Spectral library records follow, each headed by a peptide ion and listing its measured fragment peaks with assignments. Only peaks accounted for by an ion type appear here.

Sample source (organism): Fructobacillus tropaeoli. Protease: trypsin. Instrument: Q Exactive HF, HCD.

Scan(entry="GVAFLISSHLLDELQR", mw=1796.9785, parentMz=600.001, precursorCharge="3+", data=[(72.081, 33.1, "imm V"), (86.097, 46.9, "imm L/I"), (110.072, 12.2, "imm H"), (120.081, 27.7, "imm F"), (129.102, 100.0, "a2"), (157.097, 48.4, "b2"), (175.119, 8.4, "y1"), (183.113, 8.0, "internal-IS-H2O"), (191.118, 21.4, "internal-AF-CO"), (199.180, 8.8, "internal-LI-CO"), (201.124, 3.6, "internal-IS"), (219.113, 21.4, "internal-AF"), (225.098, 4.7, "internal-SH"), (227.175, 2.7, "internal-LI"), (228.134, 27.7, "b3"), (233.165, 9.5, "internal-FL-CO"), (251.151, 4.5, "internal-HL"), (261.159, 7.7, "internal-FL"), (286.151, 2.7, "y2-NH3"), (303.178, 3.3, "y2"), (312.129, 5.9, "internal-SSH"), (332.196, 11.3, "internal-AFL"), (416.262, 6.1, "y3"), (425.213, 4.0, "internal-ISSH"), (545.304, 10.3, "y4"), (655.857, 4.0, "y11++"), (660.330, 7.6, "y5"), (773.413, 9.7, "y6")])
Probability correct: 99%

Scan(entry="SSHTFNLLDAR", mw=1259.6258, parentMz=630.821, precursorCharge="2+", data=[(86.097, 100.0, "imm L/I"), (88.040, 5.2, "imm D"), (110.072, 57.6, "imm H"), (120.081, 14.9, "imm F"), (175.118, 13.5, "y1"), (200.139, 19.0, "internal-NL-CO"), (228.134, 5.2, "internal-NL"), (239.114, 10.5, "internal-HT"), (246.156, 64.0, "y2"), (294.119, 8.9, "b3-H2O"), (312.130, 10.5, "b3"), (413.178, 6.1, "b4"), (701.395, 7.2, "y6")])
Probability correct: 99%

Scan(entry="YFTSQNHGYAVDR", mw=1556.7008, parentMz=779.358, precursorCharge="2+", data=[(72.081, 40.0, "imm V"), (84.045, 11.8, "imm Q-NH3"), (101.071, 26.3, "imm Q"), (110.071, 21.1, "imm H"), (120.081, 50.1, "imm F"), (136.076, 84.7, "imm Y"), (143.118, 27.5, "internal-AV-CO"), (171.113, 76.5, "internal-AV"), (175.119, 77.8, "y1"), (283.144, 100.0, "a2"), (290.145, 22.1, "y2"), (311.141, 57.1, "b2"), (389.215, 13.9, "y3"), (412.185, 18.3, "b3"), (460.252, 16.7, "y4"), (680.333, 30.7, "y6")])
Probability correct: 99%

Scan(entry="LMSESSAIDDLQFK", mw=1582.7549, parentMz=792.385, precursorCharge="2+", data=[(60.045, 3.0, "imm S"), (86.097, 63.6, "imm L/I"), (102.055, 3.9, "imm E"), (104.053, 14.3, "imm M"), (129.102, 6.8, "y1-H2O"), (130.086, 3.8, "y1-NH3"), (147.113, 10.4, "y1"), (185.128, 3.1, "internal-AI"), (189.087, 10.4, "internal-SE-CO"), (217.082, 21.7, "internal-SE"), (217.137, 100.0, "a2"), (219.080, 5.9, "internal-MS"), (245.132, 37.3, "b2"), (286.104, 6.5, "internal-SES-H2O"), (294.181, 16.4, "y2"), (304.113, 10.5, "internal-SES"), (314.154, 5.0, "b3-H2O"), (330.113, 6.0, "internal-MSE-H2O"), (332.163, 9.6, "b3"), (344.146, 3.5, "internal-IDD"), (348.121, 3.5, "internal-MSE"), (404.229, 4.7, "y3-H2O"), (405.215, 6.5, "y3-NH3"), (422.240, 10.3, "y3"), (443.199, 3.4, "b4-H2O"), (535.322, 8.9, "y4"), (650.349, 8.0, "y5"), (765.375, 5.1, "y6")])
Probability correct: 99%

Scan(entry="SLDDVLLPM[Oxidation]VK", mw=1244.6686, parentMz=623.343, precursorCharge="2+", data=[(60.045, 4.8, "a1"), (70.066, 9.3, "imm P"), (72.081, 34.7, "imm V"), (84.081, 6.5, "imm K-NH3"), (86.097, 55.6, "imm L/I"), (104.053, 9.1, "imm M"), (129.103, 8.7, "y1-H2O"), (147.112, 5.8, "y1"), (173.128, 100.0, "a2"), (201.123, 39.9, "b2"), (227.175, 5.1, "internal-LL"), (231.060, 4.2, "internal-DD"), (245.096, 9.1, "internal-PM[Oxidation]"), (316.148, 7.5, "b3"), (330.130, 7.1, "internal-DDV"), (344.164, 8.3, "internal-PM[Oxidation]V"), (413.167, 5.1, "b4-H2O"), (426.271, 28.9, "y4-CH4SO"), (431.178, 13.9, "b4"), (443.214, 5.7, "internal-LDDV"), (490.269, 51.4, "y4"), (512.233, 4.2, "b5-H2O"), (539.352, 4.2, "y5-CH4SO"), (603.352, 10.3, "y5"), (652.436, 4.6, "y6-CH4SO"), (716.436, 10.3, "y6")])
Probability correct: 99%